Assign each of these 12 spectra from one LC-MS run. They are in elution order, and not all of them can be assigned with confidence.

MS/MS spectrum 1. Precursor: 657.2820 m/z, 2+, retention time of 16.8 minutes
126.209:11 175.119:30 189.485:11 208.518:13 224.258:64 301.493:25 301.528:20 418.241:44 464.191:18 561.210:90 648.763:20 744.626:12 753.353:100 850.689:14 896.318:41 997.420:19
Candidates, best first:
1. C[+57.0215]REN[+0.9840]GYDAATR, strong
Formula: C51H80N18O21S | Error: +2.2 ppm | Stretches of unproven order: C1-R2, E3-N4, G5-D7, A8-T10
Fragment ions: 175.119 -> y1, 418.241 -> y4, 561.210 -> b4, 648.763 -> p-NH3++, 753.353 -> y7, 896.318 -> b7, 997.420 -> y9

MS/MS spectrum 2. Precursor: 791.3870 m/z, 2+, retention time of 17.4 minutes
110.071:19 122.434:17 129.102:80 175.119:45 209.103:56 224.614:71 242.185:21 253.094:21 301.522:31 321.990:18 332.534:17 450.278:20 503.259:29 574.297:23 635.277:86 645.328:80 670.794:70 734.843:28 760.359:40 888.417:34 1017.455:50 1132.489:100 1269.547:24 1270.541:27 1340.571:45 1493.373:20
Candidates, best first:
1. LKAHDEQN[+0.9840]AAGVGDR, very strong
Formula: C64H104N22O25 | Error: +3.3 ppm | Protein's organism: Streptomyces peucetius | Stretches of unproven order: G11-D14
Fragment ions: 110.071 -> immonium H, 175.119 -> y1, 209.103 -> internal AH, 242.185 -> b2, 253.094 -> internal HD, 450.278 -> b4, 503.259 -> y5, 574.297 -> y6, 635.277 -> y12++, 645.328 -> y7, 670.794 -> y13++, 734.843 -> y14++, 760.359 -> y8, 888.417 -> y9, 1017.455 -> y10, 1132.489 -> y11, 1269.547 -> y12, 1270.541 -> y12 iso1, 1340.571 -> y13

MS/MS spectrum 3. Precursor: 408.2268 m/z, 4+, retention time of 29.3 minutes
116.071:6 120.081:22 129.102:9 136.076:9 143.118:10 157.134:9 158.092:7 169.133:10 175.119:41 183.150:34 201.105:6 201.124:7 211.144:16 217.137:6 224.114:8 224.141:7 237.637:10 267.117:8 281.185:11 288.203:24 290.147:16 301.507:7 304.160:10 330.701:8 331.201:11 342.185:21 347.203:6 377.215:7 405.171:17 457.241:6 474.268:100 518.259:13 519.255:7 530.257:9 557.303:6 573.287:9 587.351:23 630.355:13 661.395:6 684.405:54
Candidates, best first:
1. TVLFVTHDIEEAVR picked at isotope +1, very weak
Fragment ions: 120.081 -> immonium F, 158.092 -> y1-NH3, 175.119 -> y1, 201.124 -> b2, 237.637 -> y4++, 457.241 -> b8++, 474.268 -> y4, 661.395 -> b6

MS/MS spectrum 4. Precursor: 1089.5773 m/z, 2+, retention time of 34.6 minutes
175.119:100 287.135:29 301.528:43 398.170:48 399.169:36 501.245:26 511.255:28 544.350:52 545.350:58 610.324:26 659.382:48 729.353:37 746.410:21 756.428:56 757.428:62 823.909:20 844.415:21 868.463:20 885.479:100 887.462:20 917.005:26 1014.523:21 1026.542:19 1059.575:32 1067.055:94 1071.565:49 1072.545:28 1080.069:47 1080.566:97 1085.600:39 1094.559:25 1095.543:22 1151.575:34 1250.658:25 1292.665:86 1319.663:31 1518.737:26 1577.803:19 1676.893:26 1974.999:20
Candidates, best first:
1. TGGERVEVVVHEPEQITAAR picked at isotope +1, very strong
Formula: C92H153N29O32 | Stretches of unproven order: T1-E4, P13-E14, I16-A19
Fragment ions: 175.119 -> y1, 501.245 -> b5, 659.382 -> y6, 729.353 -> b7, 823.909 -> b15++, 868.463 -> y8-NH3, 885.479 -> y8, 917.005 -> y16++, 1014.523 -> y9, 1026.542 -> b10, 1080.069 -> p-H2O++, 1080.566 -> p-NH3++, 1151.575 -> y10, 1250.658 -> y11, 1292.665 -> b12, 1518.737 -> b14, 1577.803 -> y14, 1676.893 -> y15

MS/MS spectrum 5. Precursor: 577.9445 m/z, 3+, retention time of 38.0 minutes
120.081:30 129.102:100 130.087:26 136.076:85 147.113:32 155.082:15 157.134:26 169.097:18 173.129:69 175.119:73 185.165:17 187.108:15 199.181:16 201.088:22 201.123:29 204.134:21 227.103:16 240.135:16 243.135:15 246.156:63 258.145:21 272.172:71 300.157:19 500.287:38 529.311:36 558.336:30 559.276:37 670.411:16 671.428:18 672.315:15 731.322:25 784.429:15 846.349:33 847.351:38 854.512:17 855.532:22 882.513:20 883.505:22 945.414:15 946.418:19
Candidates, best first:
1. AC[+57.0215]GAQALLVDGDGPEEK picked at isotope +2, strong
Formula: C71H116N20O28S | Protein's organism: Streptomyces peucetius | Stretches of unproven order: A1-L7, G11-D12, G13-E16
Fragment ions: 129.102 -> y1-H2O, 130.087 -> y1-NH3, 147.113 -> y1, 258.145 -> y2-H2O, 559.276 -> y5, 672.315 -> b7, 731.322 -> y7, 846.349 -> y8, 847.351 -> y8 iso1, 945.414 -> y9, 946.418 -> y9 iso1

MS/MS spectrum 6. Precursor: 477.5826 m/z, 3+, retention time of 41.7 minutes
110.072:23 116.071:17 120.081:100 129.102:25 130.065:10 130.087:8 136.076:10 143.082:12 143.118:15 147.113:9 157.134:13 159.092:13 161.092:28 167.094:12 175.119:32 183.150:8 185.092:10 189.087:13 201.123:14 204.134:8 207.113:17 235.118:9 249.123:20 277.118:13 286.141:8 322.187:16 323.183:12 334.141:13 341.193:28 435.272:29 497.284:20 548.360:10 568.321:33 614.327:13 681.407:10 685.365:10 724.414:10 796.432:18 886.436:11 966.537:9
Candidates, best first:
1. TSFEGIDIAGVH[+57.0215]K, moderate
Fragment ions: 110.072 -> immonium H, 120.081 -> immonium F, 129.102 -> y1-H2O, 130.087 -> y1-NH3, 147.113 -> y1, 161.092 -> a2, 189.087 -> b2, 249.123 -> internal FE-CO, 277.118 -> internal FE, 286.141 -> internal GID, 323.183 -> y2-H2O, 334.141 -> internal FEG, 341.193 -> y2, 497.284 -> y4, 568.321 -> y5, 681.407 -> y6, 796.432 -> y7, 966.537 -> y9

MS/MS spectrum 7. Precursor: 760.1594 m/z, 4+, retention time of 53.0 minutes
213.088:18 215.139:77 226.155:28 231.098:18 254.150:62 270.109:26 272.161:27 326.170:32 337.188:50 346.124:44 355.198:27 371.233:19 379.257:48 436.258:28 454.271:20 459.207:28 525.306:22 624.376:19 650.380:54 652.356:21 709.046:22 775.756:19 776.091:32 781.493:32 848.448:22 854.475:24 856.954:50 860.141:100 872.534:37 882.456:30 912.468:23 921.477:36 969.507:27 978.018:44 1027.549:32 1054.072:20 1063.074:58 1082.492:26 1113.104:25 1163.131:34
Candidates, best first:
1. LTEDPGVTVAVIEGGPSDVGRDDVLTLRR picked at isotope +1, strong
Formula: C129H218N38O46 | Protein's organism: Streptomyces peucetius | Stretches of unproven order: L1-T2, E3-D4, P5-V7, T8-V9, G14-D18, V19-D22, V24-R29
Fragment ions: 213.088 -> internal DP, 215.139 -> b2, 231.098 -> internal TE, 254.150 -> internal PGV, 270.109 -> internal DPG, 272.161 -> internal TVA, 326.170 -> b3-H2O, 346.124 -> internal TED, 355.198 -> internal PGVT, 379.257 -> y6++, 459.207 -> b4, 525.306 -> internal PGVTVA, 650.380 -> y11++, 652.356 -> y18+++, 709.046 -> y20+++, 775.756 -> y22+++, 776.091 -> y22+++ iso1, 848.448 -> y16-NH3++, 856.954 -> y16++, 860.141 -> y25+++, 872.534 -> y7, 912.468 -> b9, 921.477 -> y17++, 969.507 -> y18-NH3++, 978.018 -> y18++, 1027.549 -> y19++, 1054.072 -> y20-H2O++, 1063.074 -> y20++, 1163.131 -> y22++

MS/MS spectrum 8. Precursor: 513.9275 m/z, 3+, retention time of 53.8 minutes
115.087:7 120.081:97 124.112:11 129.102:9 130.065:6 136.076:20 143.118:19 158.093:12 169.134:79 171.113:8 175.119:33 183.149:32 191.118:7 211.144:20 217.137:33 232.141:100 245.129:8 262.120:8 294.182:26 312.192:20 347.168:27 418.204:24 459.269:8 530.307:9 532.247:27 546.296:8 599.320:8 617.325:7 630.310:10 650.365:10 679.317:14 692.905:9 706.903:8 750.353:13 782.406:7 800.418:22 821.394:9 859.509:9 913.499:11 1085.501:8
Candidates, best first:
1. LMPLTYAAFNAN[+0.9840]GR, very strong
Formula: C69H106N18O20S | Error: +3.6 ppm | Protein's organism: Streptomyces peucetius | Stretches of unproven order: L1-M2, P3-L4, T5-Y6
Fragment ions: 120.081 -> immonium F, 136.076 -> immonium Y, 158.093 -> y1-NH3, 175.119 -> y1, 183.149 -> internal PL-CO, 211.144 -> internal PL, 217.137 -> a2, 232.141 -> y2, 245.129 -> b2, 262.120 -> internal FN, 294.182 -> internal PLT-H2O, 312.192 -> internal PLT, 347.168 -> y3, 418.204 -> y4, 532.247 -> y5, 546.296 -> internal PLTYA, 679.317 -> y6, 750.353 -> y7, 821.394 -> y8, 1085.501 -> y10

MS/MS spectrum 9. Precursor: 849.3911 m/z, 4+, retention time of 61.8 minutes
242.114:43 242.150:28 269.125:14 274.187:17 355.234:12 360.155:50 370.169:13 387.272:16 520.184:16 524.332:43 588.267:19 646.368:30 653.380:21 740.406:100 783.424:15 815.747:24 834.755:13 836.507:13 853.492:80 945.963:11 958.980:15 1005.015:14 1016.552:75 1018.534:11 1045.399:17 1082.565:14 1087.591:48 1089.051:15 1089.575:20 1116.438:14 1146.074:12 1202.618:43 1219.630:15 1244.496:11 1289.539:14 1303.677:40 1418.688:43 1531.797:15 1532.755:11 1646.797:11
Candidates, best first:
1. TSAGAADGDAIHFEC[+57.0215]PFDLDTDAYLSEHLVR picked at isotope +1, strong
Formula: C147H217N39O52S | Stretches of unproven order: T1-C15, P16-F17, D18-L19, V30-R31
Fragment ions: 242.114 -> b3-H2O, 274.187 -> y2, 360.155 -> internal PFD, 370.169 -> b5-H2O, 387.272 -> y3, 520.184 -> internal C[+57.0215]PFD, 524.332 -> y4, 588.267 -> internal PFDLD, 653.380 -> y5, 740.406 -> y6, 853.492 -> y7, 945.963 -> y16++, 1016.552 -> y8, 1087.591 -> y9, 1202.618 -> y10, 1303.677 -> y11, 1418.688 -> y12, 1646.797 -> y14

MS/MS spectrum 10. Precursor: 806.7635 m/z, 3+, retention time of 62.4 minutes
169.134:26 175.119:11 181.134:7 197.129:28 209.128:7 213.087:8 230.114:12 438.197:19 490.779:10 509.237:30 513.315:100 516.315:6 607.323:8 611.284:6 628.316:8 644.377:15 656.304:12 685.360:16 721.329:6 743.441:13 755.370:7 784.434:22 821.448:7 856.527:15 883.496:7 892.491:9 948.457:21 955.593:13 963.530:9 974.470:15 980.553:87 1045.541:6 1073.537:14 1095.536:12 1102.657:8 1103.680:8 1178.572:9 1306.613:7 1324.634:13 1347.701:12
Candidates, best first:
1. YTYHGVGGLFTQIPVVGDPIQR picked at isotope +1, strong
Formula: C112H169N29O31 | Stretches of unproven order: Y1-V6, G7-L9, T11-Q12, G17-D18, P19-Q21
Fragment ions: 169.134 -> internal PV-CO, 175.119 -> y1, 197.129 -> internal PV, 213.087 -> internal DP, 230.114 -> internal TQ, 490.779 -> y9++, 513.315 -> y4, 685.360 -> y6, 721.329 -> b6, 784.434 -> y7, 883.496 -> y8, 948.457 -> b9, 963.530 -> y9-NH3, 980.553 -> y9, 1095.536 -> b10, 1178.572 -> b11-H2O, 1306.613 -> b12-H2O, 1324.634 -> b12

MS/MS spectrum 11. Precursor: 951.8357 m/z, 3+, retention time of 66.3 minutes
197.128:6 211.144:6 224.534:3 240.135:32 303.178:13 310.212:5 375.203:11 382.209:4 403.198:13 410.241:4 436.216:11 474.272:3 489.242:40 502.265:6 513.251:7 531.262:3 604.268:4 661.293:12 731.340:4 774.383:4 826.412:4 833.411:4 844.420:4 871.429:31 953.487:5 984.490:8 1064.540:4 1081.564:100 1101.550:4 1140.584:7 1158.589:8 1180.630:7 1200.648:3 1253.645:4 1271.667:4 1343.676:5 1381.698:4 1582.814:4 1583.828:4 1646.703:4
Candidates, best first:
1. AGAMTVAELSAVGLPAAYVPLPIGN[+0.9840]GEQR, very strong
Formula: C126H205N33O40S | Error: +3.9 ppm | Protein's organism: Streptomyces peucetius | Stretches of unproven order: A1-V6, A7-E8, S10-V12, P15-A17, P20-L21, G26-E27, Q28-R29
Fragment ions: 197.128 -> internal VP, 211.144 -> internal LP, 240.135 -> internal PAA, 303.178 -> y2, 310.212 -> internal VPL, 403.198 -> internal PAAY, 436.216 -> y8++, 489.242 -> y4, 502.265 -> internal PAAYV, 513.251 -> b6-H2O, 531.262 -> b6, 604.268 -> y5, 661.293 -> y6, 731.340 -> b8, 774.383 -> y7, 826.412 -> b9-H2O, 844.420 -> b9, 871.429 -> y8, 984.490 -> b11-H2O, 1064.540 -> y10-NH3, 1081.564 -> y10, 1101.550 -> b12, 1140.584 -> b13-H2O, 1158.589 -> b13, 1180.630 -> y11, 1253.645 -> b14-H2O, 1271.667 -> b14, 1343.676 -> y12, 1582.814 -> y15, 1583.828 -> y15 iso1

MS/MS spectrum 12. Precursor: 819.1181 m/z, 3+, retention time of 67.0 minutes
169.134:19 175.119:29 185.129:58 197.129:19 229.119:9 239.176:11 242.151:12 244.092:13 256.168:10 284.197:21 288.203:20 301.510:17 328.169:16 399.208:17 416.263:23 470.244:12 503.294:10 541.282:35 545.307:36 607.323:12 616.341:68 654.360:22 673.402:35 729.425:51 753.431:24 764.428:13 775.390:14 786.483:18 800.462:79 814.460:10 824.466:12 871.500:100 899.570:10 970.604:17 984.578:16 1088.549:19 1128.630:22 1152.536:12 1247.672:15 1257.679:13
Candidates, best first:
1. LAVPVM[+15.9949]AAAIDQEGSIAAIAEQLR picked at isotope +2, strong
Formula: C106H181N29O35S | Stretches of unproven order: L1-A2, P4-Q12, G14-S15
Fragment ions: 169.134 -> internal VP-CO, 175.119 -> y1, 185.129 -> b2, 197.129 -> internal VP, 229.119 -> internal ID, 242.151 -> internal QL, 244.092 -> internal DQ, 256.168 -> internal AAI, 284.197 -> b3, 288.203 -> y2, 416.263 -> y3, 545.307 -> y4, 616.341 -> y5, 729.425 -> y6, 800.462 -> y7, 871.500 -> y8, 984.578 -> y9, 1128.630 -> y11, 1257.679 -> y12

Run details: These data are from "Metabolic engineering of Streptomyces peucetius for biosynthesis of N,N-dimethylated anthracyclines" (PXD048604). The analysed material came from Streptomyces peucetius subsp. caesius. Protein digestion was performed with trypsin. Measured on Q Exactive HF (HCD).